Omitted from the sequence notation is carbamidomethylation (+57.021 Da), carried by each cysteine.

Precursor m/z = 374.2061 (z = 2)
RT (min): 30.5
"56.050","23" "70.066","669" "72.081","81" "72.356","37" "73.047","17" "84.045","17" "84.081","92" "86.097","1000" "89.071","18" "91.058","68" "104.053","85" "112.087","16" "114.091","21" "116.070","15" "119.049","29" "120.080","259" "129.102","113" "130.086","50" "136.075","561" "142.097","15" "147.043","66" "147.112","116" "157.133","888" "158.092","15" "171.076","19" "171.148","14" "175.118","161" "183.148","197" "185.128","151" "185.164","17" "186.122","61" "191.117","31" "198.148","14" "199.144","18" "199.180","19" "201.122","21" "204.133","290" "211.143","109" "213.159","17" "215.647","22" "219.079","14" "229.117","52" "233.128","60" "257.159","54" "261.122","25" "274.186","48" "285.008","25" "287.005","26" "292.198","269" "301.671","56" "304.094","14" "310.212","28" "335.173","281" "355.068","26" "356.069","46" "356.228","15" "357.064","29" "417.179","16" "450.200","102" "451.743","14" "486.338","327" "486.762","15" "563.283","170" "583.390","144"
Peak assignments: 147.11 y1 +K, 204.13 y2 +G, 335.17 y3 +M, 450.20 y4 +D, 563.28 y5 +L, 185.13 b2 +AI, 129.10 y1-18, 130.09 y1-17, 186.12 y2-18, 157.13 a2, 201.12 internal-LD-28, 229.12 internal-LD, 304.09 internal-DMG, 417.18 internal-LDMG, 84.08 K-17 immonium, 86.10 L/I immonium, 104.05 M immonium
What it could be:
1. AILDMGK - very strong, 99%
Modified residues: none | Formula: C32H58N8O10S | Calculated mass: 746.3997 Da | Intensity explained: 48% | Backbone bonds with an ion: 5 of 6 | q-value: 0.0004 | Source protein: DNA gyrase subunit B (gyrB, A0A0K2G792) | Position in protein: 743-749 | Species: Nitrospira moscoviensis | Observed mass: 746.398 Da

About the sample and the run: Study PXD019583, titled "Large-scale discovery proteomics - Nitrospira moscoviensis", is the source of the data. organism=Nitrospira moscoviensis. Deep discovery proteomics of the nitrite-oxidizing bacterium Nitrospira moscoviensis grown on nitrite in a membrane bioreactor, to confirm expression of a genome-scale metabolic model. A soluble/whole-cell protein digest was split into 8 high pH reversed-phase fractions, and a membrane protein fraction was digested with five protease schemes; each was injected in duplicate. Sample details: run type: fraction series; strain: M-1; genome: NZ_CP011801.1; material: cells; medium: NOB mineral salts medium with nitrite; setting: membrane bioreactor, steady state; extract: soluble protein fraction, high pH reversed-phase fractionated; fraction: high pH fraction 3. Digestion enzyme: trypsin. The instrument used was Q Exactive.